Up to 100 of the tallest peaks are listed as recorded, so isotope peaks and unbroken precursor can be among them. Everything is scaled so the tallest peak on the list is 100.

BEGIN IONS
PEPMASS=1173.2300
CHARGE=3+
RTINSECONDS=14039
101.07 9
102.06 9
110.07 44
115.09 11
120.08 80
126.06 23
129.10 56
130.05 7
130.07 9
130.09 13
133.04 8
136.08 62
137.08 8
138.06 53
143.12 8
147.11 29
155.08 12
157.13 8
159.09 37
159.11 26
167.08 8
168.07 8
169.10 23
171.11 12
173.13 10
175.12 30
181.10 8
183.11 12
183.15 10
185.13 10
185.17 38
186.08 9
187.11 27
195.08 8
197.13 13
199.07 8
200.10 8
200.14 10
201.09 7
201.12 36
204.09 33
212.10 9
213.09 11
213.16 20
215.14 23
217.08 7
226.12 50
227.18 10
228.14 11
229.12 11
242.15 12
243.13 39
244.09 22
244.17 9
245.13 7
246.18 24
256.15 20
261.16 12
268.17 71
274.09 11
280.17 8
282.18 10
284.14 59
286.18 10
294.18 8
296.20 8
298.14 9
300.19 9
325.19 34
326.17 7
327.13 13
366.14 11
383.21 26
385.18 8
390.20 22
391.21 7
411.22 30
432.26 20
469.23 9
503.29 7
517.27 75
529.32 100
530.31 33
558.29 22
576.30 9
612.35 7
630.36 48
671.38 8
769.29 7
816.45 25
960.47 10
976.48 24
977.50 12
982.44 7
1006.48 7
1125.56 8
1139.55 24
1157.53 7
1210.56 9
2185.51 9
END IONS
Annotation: 147.11 -> y1+ +K, 246.18 -> y2+ +V, 432.26 -> y3+ +W, 529.32 -> y4+ +P, 630.36 -> y5+ +T, 976.48 -> y8+ +C(cam)SV, 1139.55 -> y9+ +Y, 187.11 -> b2+ +VS, 286.18 -> b3+ +V, 129.10 -> y1-H2O+, 130.09 -> y1-NH3+, 612.35 -> y5-H2O+, 169.10 -> b2-H2O+, 268.17 -> b3-H2O+, 159.11 -> a2+, 282.18 -> int SVL-H2O, 300.19 -> int SVL, 383.21 -> int PWV, 385.18 -> int TPW, 390.20 -> int LEF, 503.29 -> int LEFL, 101.07 -> imm. Q, 102.06 -> imm. E, 110.07 -> imm. H, 120.08 -> imm. F, 133.04 -> imm. C(cam), 136.08 -> imm. Y, 159.09 -> imm. W, 137.08 -> imm. Y 13C, 391.21 -> int LEF 13C, 530.31 -> y4+ 13C
Shortlist:
1. VSVLEFLLQVHGSEDQDFGNYYC(cam)SVTPWVK as its M+1 isotope (prob. 50%)
2. VSVLEFLLQVHGSEDQDFGN(deam)YYC(cam)SVTPWVK (prob. 15%)
3. VSVLEFLLQVHGSEDQ(deam)DFGNYYC(cam)SVTPWVK (prob. 10%)
4. VSVLEFLLQ(deam)VHGSEDQDFGNYYC(cam)SVTPWVK (prob. 10%)
Source protein: Prostaglandin F2 receptor negative regulator (PTGFRN, Q9P2B2) | Position in protein: 771-800

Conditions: Species of origin: Homo sapiens. Sample conditions: material: primary fibroblasts; treatment: untreated control; extract: cytoplasmic fraction; method: LC-MS/MS data-dependent, Q Exactive, label-free. Proteins were proteolysed with trypsin. Fragmentation technique: HCD.